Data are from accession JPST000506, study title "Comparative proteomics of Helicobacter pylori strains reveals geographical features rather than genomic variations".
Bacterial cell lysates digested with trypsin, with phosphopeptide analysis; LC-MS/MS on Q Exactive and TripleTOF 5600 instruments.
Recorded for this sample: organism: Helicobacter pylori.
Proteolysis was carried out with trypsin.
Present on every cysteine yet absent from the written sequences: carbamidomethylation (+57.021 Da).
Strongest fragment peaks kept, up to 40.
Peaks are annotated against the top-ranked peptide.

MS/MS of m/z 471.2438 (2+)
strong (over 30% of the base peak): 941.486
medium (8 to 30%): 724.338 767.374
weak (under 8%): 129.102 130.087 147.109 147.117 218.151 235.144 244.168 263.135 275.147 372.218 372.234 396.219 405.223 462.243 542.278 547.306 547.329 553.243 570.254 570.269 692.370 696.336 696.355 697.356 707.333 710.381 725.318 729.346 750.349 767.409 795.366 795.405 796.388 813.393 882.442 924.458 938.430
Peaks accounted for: y2 +AK 218.151 | y4 +PG 372.218 | b4 570.269 | b6 +PG 724.338 | b7 +A 795.366 | y1-H2O 129.102 | y1-NH3 130.087 | y7-H2O 767.374 | b4-NH3 553.243 | precursor-H2O++ 462.243 | precursor 941.486
Sequence: RYYSPGAK
Confidence: 0.90
Formula: C43H64N12O12; Explained intensity: 65%; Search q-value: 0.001; Measured neutral mass: 940.473 Da